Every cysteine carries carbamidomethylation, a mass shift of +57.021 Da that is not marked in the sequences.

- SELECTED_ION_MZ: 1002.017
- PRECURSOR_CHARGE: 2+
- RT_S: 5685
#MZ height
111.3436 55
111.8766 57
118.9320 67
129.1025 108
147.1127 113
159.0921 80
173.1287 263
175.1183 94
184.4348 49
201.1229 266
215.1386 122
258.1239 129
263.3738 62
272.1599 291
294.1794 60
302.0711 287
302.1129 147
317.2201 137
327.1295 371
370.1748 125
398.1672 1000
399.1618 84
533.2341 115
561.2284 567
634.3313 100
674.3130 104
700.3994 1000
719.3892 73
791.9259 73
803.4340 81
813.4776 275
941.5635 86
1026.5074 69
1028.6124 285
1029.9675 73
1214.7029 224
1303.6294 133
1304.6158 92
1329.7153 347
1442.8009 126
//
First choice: (-17.03)-QSAGAYIDWSKLPSGAAGIK
Estimated confidence: 99%
PTMs: cyclisation to pyroglutamate on the N-terminus | Monoisotopic mass: 2002.0160 Da | Intensity explained: 66% | Bonds covered: 9 of 19 | Protein's organism: Liquorilactobacillus hordei | Precursor neutral mass: 2002.019 Da | Order not fixed by the main ion series: Q1-G4, D8-W9, S10-K11, P13-A17, G18-I19
Peak identities: 129.1025 is y1-H2O, 147.1127 is y1, 159.0921 is Imm-W, 302.1129 is internal DW, 317.2201 is y3, 327.1295 is b4, 370.1748 is a5, 398.1672 is b5, 533.2341 is a6, 561.2284 is b6, 674.3130 is b7, 700.3994 is y8, 803.4340 is y15++, 813.4776 is y9, 1028.6124 is y11, 1303.6294 is b12, 1329.7153 is y13, 1442.8009 is y14

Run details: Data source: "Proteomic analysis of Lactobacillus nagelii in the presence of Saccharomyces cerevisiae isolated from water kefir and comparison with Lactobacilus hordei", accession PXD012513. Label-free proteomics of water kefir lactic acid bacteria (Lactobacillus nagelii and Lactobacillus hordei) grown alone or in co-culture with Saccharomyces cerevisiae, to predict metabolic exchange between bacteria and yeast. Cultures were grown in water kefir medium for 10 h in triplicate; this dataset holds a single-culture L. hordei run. Sample conditions: organism: Liquorilactobacillus hordei; strain: TMW 1.1822; material: whole culture cells; treatment: none (single culture); time: 10 hour; medium: water kefir medium. Protein digestion was performed with trypsin. MS2 spectra: HCD, acquired on Q Exactive HF.